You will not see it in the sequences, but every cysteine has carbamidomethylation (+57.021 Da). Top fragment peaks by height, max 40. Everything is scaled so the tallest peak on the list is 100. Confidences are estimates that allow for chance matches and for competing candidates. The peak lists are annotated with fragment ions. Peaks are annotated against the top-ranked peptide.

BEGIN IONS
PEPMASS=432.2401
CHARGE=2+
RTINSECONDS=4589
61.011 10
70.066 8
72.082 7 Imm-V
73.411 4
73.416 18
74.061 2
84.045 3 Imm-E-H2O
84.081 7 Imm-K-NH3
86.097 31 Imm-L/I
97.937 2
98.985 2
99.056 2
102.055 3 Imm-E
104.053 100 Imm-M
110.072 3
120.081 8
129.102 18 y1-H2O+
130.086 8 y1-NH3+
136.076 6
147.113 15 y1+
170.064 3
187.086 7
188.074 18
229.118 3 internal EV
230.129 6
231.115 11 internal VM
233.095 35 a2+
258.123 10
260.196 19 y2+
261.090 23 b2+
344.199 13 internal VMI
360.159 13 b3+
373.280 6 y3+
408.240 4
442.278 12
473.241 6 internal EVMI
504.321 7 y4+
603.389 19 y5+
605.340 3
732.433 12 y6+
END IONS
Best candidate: MEVMILK
Confidence: very strong, 99%
Source protein: coproporphyrinogen oxidase (NEMVEDRAFT_v1g229388, A7S4S5) | Protein's organism: Nematostella vectensis | Stretches of unproven order: none

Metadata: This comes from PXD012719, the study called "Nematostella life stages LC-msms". Sample species: Nematostella vectensis. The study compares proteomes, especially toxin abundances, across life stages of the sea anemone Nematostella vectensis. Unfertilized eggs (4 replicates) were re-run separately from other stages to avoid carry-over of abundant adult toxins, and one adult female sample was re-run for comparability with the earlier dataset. Proteolysis was carried out with trypsin. The peptide ions were fragmented by HCD; the mass spectrometer was Q Exactive.